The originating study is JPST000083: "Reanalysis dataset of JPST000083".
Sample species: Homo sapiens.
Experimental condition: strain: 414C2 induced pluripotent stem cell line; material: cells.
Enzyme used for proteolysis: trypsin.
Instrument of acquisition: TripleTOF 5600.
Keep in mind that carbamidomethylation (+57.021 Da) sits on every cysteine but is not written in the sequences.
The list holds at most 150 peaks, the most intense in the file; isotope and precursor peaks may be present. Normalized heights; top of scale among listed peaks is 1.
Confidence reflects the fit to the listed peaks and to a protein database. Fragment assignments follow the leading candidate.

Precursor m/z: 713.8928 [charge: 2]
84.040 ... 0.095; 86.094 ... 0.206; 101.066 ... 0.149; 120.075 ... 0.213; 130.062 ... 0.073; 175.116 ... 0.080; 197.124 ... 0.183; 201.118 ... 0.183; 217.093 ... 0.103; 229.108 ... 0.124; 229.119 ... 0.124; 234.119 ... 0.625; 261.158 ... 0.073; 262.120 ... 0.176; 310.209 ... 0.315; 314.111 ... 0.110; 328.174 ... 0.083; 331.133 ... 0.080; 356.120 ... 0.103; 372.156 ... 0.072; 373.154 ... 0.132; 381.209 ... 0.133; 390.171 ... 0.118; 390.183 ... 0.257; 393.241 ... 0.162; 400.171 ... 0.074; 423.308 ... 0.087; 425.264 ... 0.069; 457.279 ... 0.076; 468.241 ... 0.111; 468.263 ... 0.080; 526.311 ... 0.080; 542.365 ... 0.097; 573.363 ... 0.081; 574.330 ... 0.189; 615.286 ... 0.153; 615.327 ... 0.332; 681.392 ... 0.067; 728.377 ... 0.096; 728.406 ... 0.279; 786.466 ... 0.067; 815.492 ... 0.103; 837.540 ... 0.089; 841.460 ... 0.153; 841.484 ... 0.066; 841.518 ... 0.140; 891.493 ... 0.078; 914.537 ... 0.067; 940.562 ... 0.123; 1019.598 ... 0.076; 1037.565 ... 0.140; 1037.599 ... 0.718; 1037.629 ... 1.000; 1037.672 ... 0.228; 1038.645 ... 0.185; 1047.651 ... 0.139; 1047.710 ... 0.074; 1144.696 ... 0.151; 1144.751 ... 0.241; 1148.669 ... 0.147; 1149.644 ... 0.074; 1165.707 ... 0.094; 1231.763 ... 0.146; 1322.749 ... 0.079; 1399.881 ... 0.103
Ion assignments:
ion	m/z
y3	381.209
y4	468.241
y5	615.327
y6	728.406
y7	841.484
y8	940.562
y9	1037.599
b2	262.120
b3	390.183
y9-18	1019.598
y10-18(2+)	574.330
b3-17	373.154
a2	234.119
L/I immonium	86.094
Ranked matches:
1. NFQPVIIFSFSK - 0.99
Molecular formula: C70H103N15O17; Error: +3.8 ppm; Matched intensity: 33%; Backbone bonds with an ion: 8 of 11; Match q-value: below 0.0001; Protein's organism: Homo sapiens; Measured neutral mass: 1425.771 Da